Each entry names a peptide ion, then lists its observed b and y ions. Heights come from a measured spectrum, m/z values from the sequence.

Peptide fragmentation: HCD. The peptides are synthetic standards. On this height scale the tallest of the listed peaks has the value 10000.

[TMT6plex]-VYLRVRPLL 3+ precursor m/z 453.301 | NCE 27
(605.386 10000) (b3),
(597.408 1899) (y5),
(515.332 500) (y8++),
(508.832 1300) (b6++),
(492.302 3201) (b2),
(433.800 300) (y7++),
(430.781 300) (b5++),
(381.247 6401) (b4++),
(377.258 400) (y6++),
(342.239 1700) (y3),
(329.239 1801) (b1),
(299.208 200) (y5++),
(245.186 500) (y2),
(132.102 5298) (y1)

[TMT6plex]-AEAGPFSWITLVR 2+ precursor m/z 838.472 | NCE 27
(1501.825 1000) (b12),
(1375.737 2000) (y12),
(1246.694 3999) (y11),
(1188.625 1000) (b9),
(1175.657 3999) (y10),
(1118.636 2000) (y9),
(1075.541 1000) (b8),
(889.462 2000) (b7),
(802.430 2000) (b6),
(558.308 3999) (b4),
(501.287 7002) (b3),
(488.319 2000) (y4),
(430.250 10000) (b2),
(301.207 7002) (b1),
(175.119 10000) (y1)

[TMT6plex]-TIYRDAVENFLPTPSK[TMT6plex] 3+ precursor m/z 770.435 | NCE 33
(1551.837 300) (b11),
(1438.753 300) (b10),
(1291.684 300) (b9),
(1132.656 100) (y8),
(1048.599 200) (b7),
(1018.613 200) (y7),
(990.044 100) (y15++),
(933.502 200) (y14++),
(878.493 200) (b5),
(875.472 700) (b13++),
(871.545 500) (y6),
(824.948 300) (b12++),
(776.422 7700) (b11++),
(758.461 10000) (y5),
(719.880 7700) (b10++),
(661.408 1300) (y4),
(646.346 4199) (b9++),
(589.324 1400) (b8++),
(560.361 7202) (y3),
(524.803 300) (b7++),
(475.269 100) (b6++),
(463.308 800) (y2),
(444.302 100) (b2),
(439.750 900) (b5++),
(436.276 400) (y6++),
(382.237 200) (b4++),
(379.734 1200) (y5++),
(376.276 1300) (y1),
(331.208 500) (y4++),
(280.684 2200) (y3++)

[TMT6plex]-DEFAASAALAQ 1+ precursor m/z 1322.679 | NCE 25
(1176.610 8398) (b10),
(1105.573 10000) (b9),
(992.489 8599) (b8),
(921.452 4800) (b7),
(850.414 3301) (b6),
(849.446 100) (y9),
(763.382 3899) (b5),
(692.345 2500) (b4),
(621.308 1300) (b3),
(474.240 1000) (b2),
(345.197 700) (b1),
(331.198 100) (y3)

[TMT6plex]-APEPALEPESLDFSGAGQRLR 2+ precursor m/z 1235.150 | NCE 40
(1532.782 800) (y14),
(1478.758 500) (b12),
(1306.686 500) (y12),
(1106.570 400) (y10),
(1085.050 600) (y20++),
(991.543 3999) (y9),
(972.003 1100) (y18++),
(937.519 2500) (b7),
(844.475 300) (y8),
(831.416 200) (y15++),
(808.477 1801) (b6),
(766.894 1300) (y14++),
(757.443 500) (y7),
(700.421 500) (y6),
(695.393 3301) (b5),
(653.847 600) (y12++),
(629.384 200) (y5),
(624.355 500) (b4),
(572.363 300) (y4),
(527.303 5298) (b3),
(444.304 400) (y3),
(398.260 1200) (b2),
(301.207 10000) (b1),
(288.203 800) (y2),
(175.119 1500) (y1)

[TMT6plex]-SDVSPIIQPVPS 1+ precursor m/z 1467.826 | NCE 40
(1069.609 200) (b8),
(941.551 600) (b7),
(828.466 2000) (b6),
(715.382 1600) (b5),
(618.330 3999) (b4),
(531.298 3301) (b3),
(432.229 10000) (b2),
(317.202 900) (b1),
(203.103 1200) (y2)

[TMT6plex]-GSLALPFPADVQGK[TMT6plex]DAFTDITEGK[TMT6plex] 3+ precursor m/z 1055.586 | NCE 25
(1366.731 1700) (b22++),
(1339.726 1300) (y21++),
(1325.679 600) (y10),
(1304.207 1600) (y20++),
(1251.686 800) (b20++),
(1247.665 10000) (y19++),
(1210.652 2500) (y9),
(1198.667 3201) (b10),
(1195.144 3201) (b19++),
(1139.615 700) (y8),
(1125.604 2100) (y17++),
(1087.107 900) (b17++),
(1013.572 1600) (b16++),
(992.546 900) (y7),
(984.046 6299) (y14++),
(978.054 4299) (b15++),
(934.512 700) (y13++),
(920.540 700) (b14++),
(915.550 1200) (b7),
(891.498 600) (y6),
(870.483 900) (y12++),
(776.472 2900) (y5),
(671.429 8398) (b5),
(663.387 600) (y4),
(558.345 2400) (b4),
(487.308 1100) (b3),
(433.297 1801) (y2),
(376.276 700) (y1),
(374.224 600) (b2)

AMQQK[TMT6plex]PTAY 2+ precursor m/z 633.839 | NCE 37
(1064.594 2200) (y7),
(936.535 3601) (y6),
(816.460 10000) (b5),
(808.477 8799) (y5),
(543.302 1200) (b8++),
(459.202 500) (b4),
(451.219 7598) (y4),
(408.734 300) (b5++),
(354.166 1200) (y3),
(331.143 2400) (b3),
(253.118 2500) (y2),
(203.085 2700) (b2),
(182.081 3899) (y1)

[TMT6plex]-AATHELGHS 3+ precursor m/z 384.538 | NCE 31
(679.316 600) (y6),
(610.351 800) (b4),
(542.257 1899) (y5),
(473.292 10000) (b3),
(455.253 5200) (b7++),
(426.742 1600) (b6++),
(413.214 2100) (y4),
(372.244 5400) (b2),
(370.200 6499) (b5++),
(340.162 600) (y6++),
(305.679 6001) (b4++),
(301.207 3999) (b1),
(300.130 2000) (y3),
(243.109 2200) (y2),
(106.050 1700) (y1)

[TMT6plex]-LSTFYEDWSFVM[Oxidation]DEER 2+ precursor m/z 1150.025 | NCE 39
(1604.783 400) (b11),
(1505.715 500) (b10),
(1358.647 1300) (b9),
(1329.542 200) (y10),
(1271.615 1100) (b8),
(1214.515 400) (y9),
(1085.535 8701) (b7),
(970.508 2400) (b6),
(841.466 2700) (b5),
(695.266 200) (y5),
(678.402 5400) (b4),
(548.231 2100) (y4),
(531.334 4900) (b3),
(433.204 10000) (y3),
(430.286 5801) (b2),
(343.254 8799) (b1),
(304.162 6401) (y2),
(175.119 7100) (y1)

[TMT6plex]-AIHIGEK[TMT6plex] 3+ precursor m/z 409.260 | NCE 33
(675.424 1700) (y4),
(562.340 10000) (y3),
(551.350 5498) (b3),
(505.318 1400) (y2),
(425.753 200) (b6++),
(414.291 8799) (b2),
(406.745 200) (y5++),
(376.276 1899) (y1),
(361.232 300) (b5++),
(332.721 200) (b4++),
(301.207 2200) (b1),
(276.179 3799) (b3++)

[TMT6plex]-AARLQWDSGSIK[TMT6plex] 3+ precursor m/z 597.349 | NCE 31
(1414.764 200) (b11),
(1301.680 200) (b10),
(1262.694 200) (y9),
(1149.610 100) (y8),
(1070.594 500) (b7),
(1021.552 800) (y7),
(955.568 100) (b6),
(835.472 1500) (y6),
(769.488 200) (b5),
(745.420 400) (y11++),
(720.445 5898) (y5),
(707.886 700) (b11++),
(651.344 900) (b10++),
(641.430 200) (b4),
(633.413 1600) (y4),
(607.828 400) (b9++),
(579.317 800) (b8++),
(576.392 700) (y3),
(535.801 10000) (b7++),
(489.360 900) (y2),
(478.287 400) (b6++),
(385.248 600) (b5++),
(376.276 2100) (y1),
(372.244 100) (b2),
(321.218 200) (b4++),
(301.207 200) (b1),
(264.676 600) (b3++)

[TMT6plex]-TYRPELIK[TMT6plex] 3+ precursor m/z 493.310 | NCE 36
(1102.646 250) (b7),
(989.562 500) (b6),
(876.478 250) (b5),
(828.539 4751) (y5),
(731.486 1250) (y4),
(650.382 500) (b3),
(602.444 5249) (y3),
(574.355 1000) (y7++),
(551.827 1000) (b7++),
(495.285 2250) (b6++),
(492.824 250) (y6++),
(489.360 8750) (y2),
(438.742 3999) (b5++),
(414.773 750) (y5++),
(376.276 10000) (y1),
(374.221 250) (b4++),
(331.218 2500) (b1),
(325.695 4250) (b3++),
(245.184 250) (y2++)